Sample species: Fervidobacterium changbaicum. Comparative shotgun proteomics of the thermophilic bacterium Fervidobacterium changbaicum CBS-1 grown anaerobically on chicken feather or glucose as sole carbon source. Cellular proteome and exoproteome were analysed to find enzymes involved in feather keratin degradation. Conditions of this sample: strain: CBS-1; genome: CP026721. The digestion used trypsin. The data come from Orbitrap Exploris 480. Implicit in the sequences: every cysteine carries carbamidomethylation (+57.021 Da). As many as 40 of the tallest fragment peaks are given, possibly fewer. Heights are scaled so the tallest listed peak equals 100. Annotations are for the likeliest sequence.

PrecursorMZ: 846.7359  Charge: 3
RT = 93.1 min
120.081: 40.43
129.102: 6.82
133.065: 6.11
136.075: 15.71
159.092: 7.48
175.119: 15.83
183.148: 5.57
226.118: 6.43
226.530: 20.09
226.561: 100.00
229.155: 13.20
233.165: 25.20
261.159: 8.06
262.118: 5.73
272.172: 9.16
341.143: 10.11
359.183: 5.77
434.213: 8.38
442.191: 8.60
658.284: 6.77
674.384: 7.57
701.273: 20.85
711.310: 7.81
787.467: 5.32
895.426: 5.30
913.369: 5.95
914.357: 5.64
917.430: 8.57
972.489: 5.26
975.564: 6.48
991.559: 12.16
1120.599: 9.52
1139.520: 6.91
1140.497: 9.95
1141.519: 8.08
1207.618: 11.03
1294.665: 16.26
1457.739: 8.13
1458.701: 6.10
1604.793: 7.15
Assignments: y1 (175.119), y5 (674.384), y6 (787.467), y8 (991.559), y9 (1120.599), y10 (1207.618), y11 (1294.665), y12 (1457.739), y13 (1604.793), y15++ (917.430), y19++ (1139.520), b2 (261.159), a2 (233.165), internal-FN (262.118), imm(F) (120.081), imm(Y) (136.075), imm(W) (159.092)
Proposed peptide: IFNGSWNDFYSSEGFIEEIKR
Match probability: 99%
Runners-up: none
Elemental formula: C117H164N28O36
Monoisotopic mass: 2537.1863 Da
Mass error: -0.2 ppm
Cleavages seen: 11 of 20
From protein: Uncharacterized protein (CBS1_04080, A0ABX5QRC8)
Protein positions: 482-502
Order not fixed by the main ion series: I1-F2, N3-W6, N7-D8, G14-F15, E17-K20